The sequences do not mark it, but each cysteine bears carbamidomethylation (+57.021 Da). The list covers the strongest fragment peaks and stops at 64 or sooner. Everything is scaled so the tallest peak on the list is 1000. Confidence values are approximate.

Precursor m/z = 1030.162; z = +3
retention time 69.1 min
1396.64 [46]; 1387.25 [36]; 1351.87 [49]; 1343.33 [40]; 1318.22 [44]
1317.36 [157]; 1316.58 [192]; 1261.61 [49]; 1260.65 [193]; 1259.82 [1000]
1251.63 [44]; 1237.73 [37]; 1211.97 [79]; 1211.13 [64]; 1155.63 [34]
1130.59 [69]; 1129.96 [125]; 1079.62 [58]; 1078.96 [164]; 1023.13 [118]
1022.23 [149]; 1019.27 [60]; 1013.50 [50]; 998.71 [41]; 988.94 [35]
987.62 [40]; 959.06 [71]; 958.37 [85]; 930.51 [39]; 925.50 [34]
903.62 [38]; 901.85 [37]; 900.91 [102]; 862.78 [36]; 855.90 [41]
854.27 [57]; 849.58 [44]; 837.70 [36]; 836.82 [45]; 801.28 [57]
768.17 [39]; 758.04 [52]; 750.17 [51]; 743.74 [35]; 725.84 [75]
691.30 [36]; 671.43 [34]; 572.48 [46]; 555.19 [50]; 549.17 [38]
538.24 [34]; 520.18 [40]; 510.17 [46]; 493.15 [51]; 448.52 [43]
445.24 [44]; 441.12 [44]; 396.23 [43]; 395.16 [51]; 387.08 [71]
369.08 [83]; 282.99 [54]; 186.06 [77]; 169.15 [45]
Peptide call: ANNSANPYTLEIEACERPAGHFTWAIR 0.90
Mods: only the fixed ones | Monoisotopic mass: 3087.4621 Da | Intensity explained: 24% | Bonds covered: 9 of 26 | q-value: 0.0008 | Order not fixed by the main ion series: A1-N2, N3-S4, N6-T9, E11-I12, E13-R17, P18-A19, H21-R27
Peak identities: b2-NH3 at 169.15; b2 at 186.06; b4-H2O at 369.08; b4 at 387.08; b6-NH3 at 555.19; y15(2+) at 900.91; y7 at 930.51; b17-H2O(2+) at 958.37; y8 at 987.62; y17(2+) at 1022.23; y18(2+) at 1078.96; y10 at 1155.63; y22(2+) at 1316.58; y23(2+) at 1351.87

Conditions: Species of origin: Methylorubrum extorquens PA1. Experimental condition: strain: PA1; material: bacterial cells. The protein sample was treated with trypsin for digestion. Instrument and fragmentation method: Orbitrap Fusion, HCD. Fragment tolerance: 0.5 m/z.